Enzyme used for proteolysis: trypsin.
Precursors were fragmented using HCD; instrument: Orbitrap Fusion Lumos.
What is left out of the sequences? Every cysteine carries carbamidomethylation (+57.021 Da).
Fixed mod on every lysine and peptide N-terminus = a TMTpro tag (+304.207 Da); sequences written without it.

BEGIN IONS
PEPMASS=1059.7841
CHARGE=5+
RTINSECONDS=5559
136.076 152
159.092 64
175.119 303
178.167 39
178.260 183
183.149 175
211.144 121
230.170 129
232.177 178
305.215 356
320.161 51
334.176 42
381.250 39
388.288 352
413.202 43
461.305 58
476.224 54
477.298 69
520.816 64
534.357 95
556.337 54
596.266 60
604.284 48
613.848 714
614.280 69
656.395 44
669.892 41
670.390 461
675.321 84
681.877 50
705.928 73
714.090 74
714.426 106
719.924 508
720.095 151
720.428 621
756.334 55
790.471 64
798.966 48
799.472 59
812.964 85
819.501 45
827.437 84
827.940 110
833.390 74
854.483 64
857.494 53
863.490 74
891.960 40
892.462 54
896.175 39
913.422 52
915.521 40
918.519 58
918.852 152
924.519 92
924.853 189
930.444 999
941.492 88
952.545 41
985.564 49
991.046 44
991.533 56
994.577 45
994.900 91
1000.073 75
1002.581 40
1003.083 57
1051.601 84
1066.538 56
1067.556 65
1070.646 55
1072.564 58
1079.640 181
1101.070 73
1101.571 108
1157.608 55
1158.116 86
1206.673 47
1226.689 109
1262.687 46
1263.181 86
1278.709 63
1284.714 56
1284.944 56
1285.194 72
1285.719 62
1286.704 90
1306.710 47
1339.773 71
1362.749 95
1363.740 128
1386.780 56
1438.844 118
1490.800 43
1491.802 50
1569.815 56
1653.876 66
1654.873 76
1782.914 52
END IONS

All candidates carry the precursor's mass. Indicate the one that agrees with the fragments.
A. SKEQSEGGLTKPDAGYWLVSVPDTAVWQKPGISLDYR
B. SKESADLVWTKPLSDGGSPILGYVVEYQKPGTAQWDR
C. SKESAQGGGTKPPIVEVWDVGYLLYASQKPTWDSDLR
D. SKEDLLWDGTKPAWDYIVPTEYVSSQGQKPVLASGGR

B (SKESADLVWTKPLSDGGSPILGYVVEYQKPGTAQWDR).

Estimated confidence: 99%
Assigned peaks: 136.08 = imm. Y | 159.09 = imm. W | 175.12 = y1 | 183.15 = internal-PL-CO | 211.14 = internal-PL | 305.22 = intact tag | 320.16 = internal-GYV | 334.18 = internal-LGY | 381.25 = internal-PILG | 413.20 = internal-PLSD | 476.22 = y3 | 477.30 = b3^2 | 520.82 = b4^2 | 534.36 = internal-TK | 556.34 = b5^2 | 604.28 = y4 | 613.85 = b6^2 | 670.39 = b7^2 | 675.32 = y5 | 681.88 = y9^2 | 719.92 = b8^2 | 720.10 = b11^3 | 720.43 = b8^2+i | 812.96 = b9^2 | 819.50 = internal-VWTK | 827.44 = y11^2 | 827.94 = y11^2+i | 833.39 = y7 | 854.48 = b10-H2O^2 | 857.49 = b15^3 | 863.49 = b10^2 | 891.96 = y12^2 | 892.46 = y12^2+i | 913.42 = y8-NH3 | 924.52 = b18^3 | 924.85 = b18^3+i | 930.44 = y8 | 941.49 = y13^2 | 1072.56 = y15^2 | 1079.64 = b11^2 | 1101.07 = y16^2 | 1101.57 = y16^2+i | 1157.61 = y17^2 | 1158.12 = y17^2+i | 1226.69 = b6 | 1262.69 = y19^2 | 1263.18 = y19^2+i | 1339.77 = b7 | 1362.75 = y9 | 1438.84 = b8 | 1490.80 = y10 | 1491.80 = y10+i | 1653.88 = y11 | 1654.87 = y11+i | 1782.91 = y12